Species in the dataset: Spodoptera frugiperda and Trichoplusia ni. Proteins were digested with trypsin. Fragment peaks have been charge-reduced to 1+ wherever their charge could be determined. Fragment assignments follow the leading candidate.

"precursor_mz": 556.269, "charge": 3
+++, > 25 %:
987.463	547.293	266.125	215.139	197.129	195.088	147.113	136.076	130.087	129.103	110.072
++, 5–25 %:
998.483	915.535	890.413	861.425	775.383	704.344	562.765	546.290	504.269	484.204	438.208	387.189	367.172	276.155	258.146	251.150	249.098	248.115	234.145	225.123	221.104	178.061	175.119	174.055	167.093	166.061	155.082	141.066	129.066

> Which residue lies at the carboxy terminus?
Residue: lysine (K).

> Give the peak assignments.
{"110.07": "immonium H", "987.46": "y9", "129.10": "y1-H2O", "215.14": "a2", "266.13": "int QH", "147.11": "y1", "130.09": "y1-NH3", "258.15": "y2-H2O", "276.16": "y2", "775.38": "y7", "367.17": "int TQH", "504.27": "y4", "225.12": "b2-H2O", "890.41": "y8", "387.19": "y3-H2O", "484.20": "int PN(deam)AAE", "438.21": "int ATQH", "704.34": "y6", "562.77": "y10^2"}

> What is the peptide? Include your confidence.
ELATQHPN(deam)AAEVEEK
Conf.: confident

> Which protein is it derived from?
Spectrin beta chain, non-erythrocytic 1 (LOC118278469, A0A9R0E5Y1, Spodoptera frugiperda), residues 2133 to 2147.

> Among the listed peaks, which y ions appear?
y1, y2, y4, y6, y7, y8, y9 and y10.